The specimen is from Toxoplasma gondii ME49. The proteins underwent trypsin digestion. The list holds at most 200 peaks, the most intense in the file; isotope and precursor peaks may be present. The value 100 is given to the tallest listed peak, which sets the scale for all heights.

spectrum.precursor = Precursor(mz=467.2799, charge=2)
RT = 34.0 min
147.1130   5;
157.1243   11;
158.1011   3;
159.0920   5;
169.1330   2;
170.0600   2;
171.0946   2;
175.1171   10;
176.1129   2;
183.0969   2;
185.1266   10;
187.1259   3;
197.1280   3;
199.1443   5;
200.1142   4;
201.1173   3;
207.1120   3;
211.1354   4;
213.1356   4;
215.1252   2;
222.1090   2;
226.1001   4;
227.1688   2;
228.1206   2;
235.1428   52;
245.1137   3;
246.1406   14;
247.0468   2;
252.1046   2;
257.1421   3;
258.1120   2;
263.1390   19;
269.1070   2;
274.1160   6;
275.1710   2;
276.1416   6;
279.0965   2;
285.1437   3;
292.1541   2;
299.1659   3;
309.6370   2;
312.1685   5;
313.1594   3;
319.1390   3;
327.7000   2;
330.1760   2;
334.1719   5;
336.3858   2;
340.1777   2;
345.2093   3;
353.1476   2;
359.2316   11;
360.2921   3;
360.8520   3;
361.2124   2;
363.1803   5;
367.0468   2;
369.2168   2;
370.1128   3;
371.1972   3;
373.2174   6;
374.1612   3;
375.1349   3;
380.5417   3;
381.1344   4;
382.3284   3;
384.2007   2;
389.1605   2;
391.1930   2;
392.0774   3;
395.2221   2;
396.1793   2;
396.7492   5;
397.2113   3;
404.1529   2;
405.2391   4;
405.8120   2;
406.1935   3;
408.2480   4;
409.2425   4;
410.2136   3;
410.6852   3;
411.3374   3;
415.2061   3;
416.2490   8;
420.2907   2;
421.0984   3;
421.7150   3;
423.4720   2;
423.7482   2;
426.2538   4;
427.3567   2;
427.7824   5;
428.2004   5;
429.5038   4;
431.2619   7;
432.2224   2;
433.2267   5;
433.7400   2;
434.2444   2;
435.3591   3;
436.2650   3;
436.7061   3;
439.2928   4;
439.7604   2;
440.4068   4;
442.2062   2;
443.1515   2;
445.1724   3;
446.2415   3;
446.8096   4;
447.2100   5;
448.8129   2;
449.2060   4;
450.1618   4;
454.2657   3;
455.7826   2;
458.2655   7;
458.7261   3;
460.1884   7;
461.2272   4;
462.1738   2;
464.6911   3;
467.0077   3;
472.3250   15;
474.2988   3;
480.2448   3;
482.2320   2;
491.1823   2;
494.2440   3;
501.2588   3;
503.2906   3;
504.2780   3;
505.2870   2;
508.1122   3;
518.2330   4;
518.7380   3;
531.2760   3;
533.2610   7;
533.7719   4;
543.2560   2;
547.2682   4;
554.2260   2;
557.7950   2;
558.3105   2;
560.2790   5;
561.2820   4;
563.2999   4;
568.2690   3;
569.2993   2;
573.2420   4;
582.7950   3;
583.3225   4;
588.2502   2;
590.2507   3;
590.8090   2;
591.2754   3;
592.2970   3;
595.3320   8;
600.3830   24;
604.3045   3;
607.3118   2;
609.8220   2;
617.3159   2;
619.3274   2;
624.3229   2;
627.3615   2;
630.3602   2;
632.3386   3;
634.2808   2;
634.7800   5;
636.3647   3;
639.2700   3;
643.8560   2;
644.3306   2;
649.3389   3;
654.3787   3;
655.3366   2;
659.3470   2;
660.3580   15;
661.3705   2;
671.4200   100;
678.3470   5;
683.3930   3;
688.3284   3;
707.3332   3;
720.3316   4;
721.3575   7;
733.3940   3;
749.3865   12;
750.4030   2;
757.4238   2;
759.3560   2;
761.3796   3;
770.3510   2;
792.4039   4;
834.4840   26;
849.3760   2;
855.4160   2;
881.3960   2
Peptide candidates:
* VYAQLLAR 0.99
Monoisotopic mass: 932.5444 Da | Mass error: +1.0 ppm | Intensity explained: 27% | Bond coverage: 5 of 7 | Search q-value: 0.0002 | Organism: Toxoplasma gondii | Residues the ladder does not order: L5-A7
What each peak is: 175.12 (y1), 235.14 (a2), 263.14 (b2), 327.70 (y6-NH3^2), 472.33 (y4), 600.38 (y5), 671.42 (y6), 834.48 (y7)